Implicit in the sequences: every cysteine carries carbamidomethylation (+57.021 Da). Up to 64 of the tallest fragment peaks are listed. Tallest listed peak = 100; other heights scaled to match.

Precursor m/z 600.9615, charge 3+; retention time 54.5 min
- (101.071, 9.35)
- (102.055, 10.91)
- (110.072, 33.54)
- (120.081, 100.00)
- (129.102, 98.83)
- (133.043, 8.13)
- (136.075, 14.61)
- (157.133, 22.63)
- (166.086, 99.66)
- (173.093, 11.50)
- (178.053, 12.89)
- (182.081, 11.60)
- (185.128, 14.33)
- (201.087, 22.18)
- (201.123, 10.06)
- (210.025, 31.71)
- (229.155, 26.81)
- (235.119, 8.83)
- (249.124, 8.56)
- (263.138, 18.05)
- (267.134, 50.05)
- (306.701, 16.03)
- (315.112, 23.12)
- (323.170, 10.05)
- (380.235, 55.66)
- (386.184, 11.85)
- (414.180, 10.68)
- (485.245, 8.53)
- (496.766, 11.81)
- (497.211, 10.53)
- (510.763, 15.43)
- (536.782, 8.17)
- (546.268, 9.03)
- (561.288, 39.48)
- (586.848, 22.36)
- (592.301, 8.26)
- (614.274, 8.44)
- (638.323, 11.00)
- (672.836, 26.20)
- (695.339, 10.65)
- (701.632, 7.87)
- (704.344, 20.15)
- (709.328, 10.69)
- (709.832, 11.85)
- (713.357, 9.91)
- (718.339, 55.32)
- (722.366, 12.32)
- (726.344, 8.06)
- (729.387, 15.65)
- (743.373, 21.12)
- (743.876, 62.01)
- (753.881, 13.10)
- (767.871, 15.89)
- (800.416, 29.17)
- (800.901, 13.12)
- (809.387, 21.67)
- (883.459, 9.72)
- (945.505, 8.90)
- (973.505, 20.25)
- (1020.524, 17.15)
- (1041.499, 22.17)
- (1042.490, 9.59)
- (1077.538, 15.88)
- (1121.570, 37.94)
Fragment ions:
m/z 166.09: y1
m/z 267.13: y2
m/z 185.13: b2
m/z 729.39: b7
m/z 883.46: b9
m/z 1020.52: b10
m/z 510.76: b10++
m/z 1121.57: b11
m/z 561.29: b11++
m/z 638.32: b13++
m/z 718.34: b14++
m/z 767.87: b15++
m/z 249.12: y2-H2O
m/z 709.33: b14-H2O++
m/z 709.83: b14-NH3++
m/z 809.39: b16-H2O++
m/z 157.13: a2
m/z 201.12: internal-VT
m/z 315.11: internal-PGC
m/z 414.18: internal-PGCV
m/z 102.06: immonium E
m/z 110.07: immonium H
m/z 120.08: immonium F
m/z 133.04: immonium C(cam)
Possible identities:
  ALETRASPGHTPGCVTF: 99%
Formula: C77H121N23O25S
Error: +0.1 ppm
Cleavages seen: 9 of 16
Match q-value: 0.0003
Precursor neutral mass: 1799.863 Da
Residues whose order the peaks leave open: A1-L2, E3-S7, P8-G9, P12-G13

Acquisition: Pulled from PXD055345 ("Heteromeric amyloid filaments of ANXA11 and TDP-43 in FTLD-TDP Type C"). This one is from Homo sapiens. The sample: material: prefrontal cortex, sarkosyl-insoluble filament extract; clinical group: FTLD-TDP type C; extract: sarkosyl-insoluble, chymotrypsin digest; fraction: 3. Protease: chymotrypsin. Run on Q Exactive Plus, fragmented with HCD.